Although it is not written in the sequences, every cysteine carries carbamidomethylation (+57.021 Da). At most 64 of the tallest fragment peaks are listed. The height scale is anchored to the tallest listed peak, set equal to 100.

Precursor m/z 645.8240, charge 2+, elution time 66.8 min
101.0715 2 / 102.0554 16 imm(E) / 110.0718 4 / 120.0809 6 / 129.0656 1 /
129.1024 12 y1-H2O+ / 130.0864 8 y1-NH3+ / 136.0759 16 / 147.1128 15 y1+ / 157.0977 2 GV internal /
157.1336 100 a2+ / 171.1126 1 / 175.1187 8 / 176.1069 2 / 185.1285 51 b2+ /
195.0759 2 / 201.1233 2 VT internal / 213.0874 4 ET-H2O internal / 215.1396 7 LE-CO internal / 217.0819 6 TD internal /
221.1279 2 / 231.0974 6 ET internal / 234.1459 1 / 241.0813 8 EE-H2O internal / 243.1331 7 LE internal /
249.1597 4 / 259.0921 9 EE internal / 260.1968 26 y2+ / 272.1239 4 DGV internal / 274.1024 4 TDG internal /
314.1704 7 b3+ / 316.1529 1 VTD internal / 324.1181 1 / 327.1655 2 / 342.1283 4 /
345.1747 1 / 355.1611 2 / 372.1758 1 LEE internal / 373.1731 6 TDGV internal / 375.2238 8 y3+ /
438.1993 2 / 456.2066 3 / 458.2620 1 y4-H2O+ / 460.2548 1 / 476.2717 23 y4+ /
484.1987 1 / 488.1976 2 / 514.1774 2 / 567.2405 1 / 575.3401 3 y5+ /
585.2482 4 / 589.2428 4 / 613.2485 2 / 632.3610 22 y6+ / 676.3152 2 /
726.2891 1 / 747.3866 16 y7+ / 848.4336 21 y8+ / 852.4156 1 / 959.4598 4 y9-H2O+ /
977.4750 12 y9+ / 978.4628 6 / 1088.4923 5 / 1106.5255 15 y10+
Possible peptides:
1. ALEETDGVTDLK (0.99)
Mods: none; Molecular formula: C54H91N13O23; Matched intensity: 82%; Bonds covered: 10 of 11; Observed mass: 1289.633 Da; Residues the ladder does not order: A1-L2

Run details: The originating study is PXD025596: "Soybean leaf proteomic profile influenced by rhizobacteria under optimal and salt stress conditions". The sample originates from Glycine max. Leaf protein extracted with a plant total protein kit after methanol/acetone washes, tryptic digestion, shotgun LC-MS/MS on Orbitrap, Mascot search against soybean RefSeq. Recorded for this sample: material: leaf; setting: growth chamber, vermiculite; time: 28 days after planting. Proteins were cut into peptides with trypsin. The instrument was Q Exactive HF.